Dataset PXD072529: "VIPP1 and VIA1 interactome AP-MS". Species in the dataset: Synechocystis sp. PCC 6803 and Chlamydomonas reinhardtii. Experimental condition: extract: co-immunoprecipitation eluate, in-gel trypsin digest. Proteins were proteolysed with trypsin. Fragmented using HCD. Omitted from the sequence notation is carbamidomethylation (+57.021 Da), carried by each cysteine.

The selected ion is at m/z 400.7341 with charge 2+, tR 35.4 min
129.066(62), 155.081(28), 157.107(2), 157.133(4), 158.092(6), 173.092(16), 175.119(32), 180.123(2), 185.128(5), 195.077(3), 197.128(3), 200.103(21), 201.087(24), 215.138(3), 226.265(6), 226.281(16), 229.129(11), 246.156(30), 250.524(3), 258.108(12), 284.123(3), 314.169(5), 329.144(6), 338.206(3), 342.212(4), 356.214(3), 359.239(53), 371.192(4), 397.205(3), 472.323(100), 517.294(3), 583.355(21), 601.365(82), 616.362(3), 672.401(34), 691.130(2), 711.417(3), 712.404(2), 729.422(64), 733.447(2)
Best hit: AGAELIAR (0.50) / AGAELLAR (0.50)
Leucine and isoleucine cannot be told apart here.
Measured neutral mass: 799.454 Da
Peaks accounted for for the leading candidate: y1 175.119, y2 246.156, y3 359.239, y4 472.323, y5 601.365, y6 672.401, y7 729.422, b2 129.066, b3 200.103, b4 329.144, y1-18 157.107, y1-17 158.092, y2-17 229.129, y3-17 342.212, y5-18 583.355, y7-18 711.417, y7-18(2+) 356.214, IA-28 internal 157.133, AE-28 internal 173.092, IA internal 185.128, AE internal 201.087, GAE internal 258.108, AEL internal 314.169, GAEL internal 371.192